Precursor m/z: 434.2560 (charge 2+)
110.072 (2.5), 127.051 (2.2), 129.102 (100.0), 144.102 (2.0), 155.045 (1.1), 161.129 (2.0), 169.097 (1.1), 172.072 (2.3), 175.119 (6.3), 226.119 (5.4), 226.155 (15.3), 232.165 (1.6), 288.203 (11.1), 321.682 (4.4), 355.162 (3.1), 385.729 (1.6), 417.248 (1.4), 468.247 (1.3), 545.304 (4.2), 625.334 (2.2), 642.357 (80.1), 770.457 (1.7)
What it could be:
1. PKPQEIR: 99%
PTMs: none
Intensity explained: 55%
Bond coverage: 6 of 6
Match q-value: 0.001
Organism: Bacillus subtilis
Measured neutral mass: 866.497 Da
Order not shown by the fragments: none
Annotated peaks: 175.12 y1; 226.12 int(PQ); 226.16 b2; 288.20 y2; 321.68 y5^2; 355.16 int(PQE); 385.73 y6^2; 417.25 y3; 468.25 int(PQEI); 545.30 y4; 625.33 y5-NH3; 642.36 y5; 770.46 y6

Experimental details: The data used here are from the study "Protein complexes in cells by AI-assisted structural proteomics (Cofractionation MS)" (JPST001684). This sample is of Bacillus subtilis subsp. subtilis str. 168 origin. Conditions of this sample: strain: 168. Digest: trypsin. Acquired on Q Exactive.